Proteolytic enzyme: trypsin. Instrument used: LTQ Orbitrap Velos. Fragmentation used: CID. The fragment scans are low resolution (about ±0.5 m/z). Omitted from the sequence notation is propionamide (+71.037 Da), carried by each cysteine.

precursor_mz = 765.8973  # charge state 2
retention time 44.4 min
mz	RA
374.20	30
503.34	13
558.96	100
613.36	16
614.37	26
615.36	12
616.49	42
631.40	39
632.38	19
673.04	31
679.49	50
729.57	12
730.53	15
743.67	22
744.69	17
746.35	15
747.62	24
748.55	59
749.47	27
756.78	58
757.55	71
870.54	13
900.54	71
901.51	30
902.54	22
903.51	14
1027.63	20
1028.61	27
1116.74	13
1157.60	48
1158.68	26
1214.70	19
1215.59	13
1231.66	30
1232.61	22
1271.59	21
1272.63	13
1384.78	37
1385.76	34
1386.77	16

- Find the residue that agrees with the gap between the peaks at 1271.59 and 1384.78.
  A residue mass of 113.08, that of leucine or isoleucine (L/I), matches the observed gap of 113.19.

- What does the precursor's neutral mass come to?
  Using (m/z − 1.00728) × 2, the mass is 1529.780 Da.

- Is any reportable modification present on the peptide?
  Modifications to report: none.

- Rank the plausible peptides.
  {"WLDTIRDQEGGLK": "very strong"}

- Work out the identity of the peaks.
  374.20: y_4; 503.34: y_5; 558.96: y_10(2+); 613.36: y_6-18; 614.37: y_6-17; 615.36: y_6-17 13C; 616.49: y_11(2+); 631.40: y_6; 632.38: y_6 13C; 673.04: y_12(2+); 746.35: y_7; 756.78: p-18(2+); 900.54: b_7; 901.51: b_7 13C; 902.54: y_8; 903.51: y_8 13C; 1028.61: b_8; 1116.74: y_10; 1157.60: b_9; 1158.68: b_9 13C; 1214.70: b_10 or y_11-17; 1231.66: y_11; 1232.61: y_11 13C; 1271.59: b_11; 1272.63: b_11 13C; 1384.78: b_12; 1385.76: b_12 13C

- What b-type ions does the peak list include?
  b7, b8, b9, b11 and b12.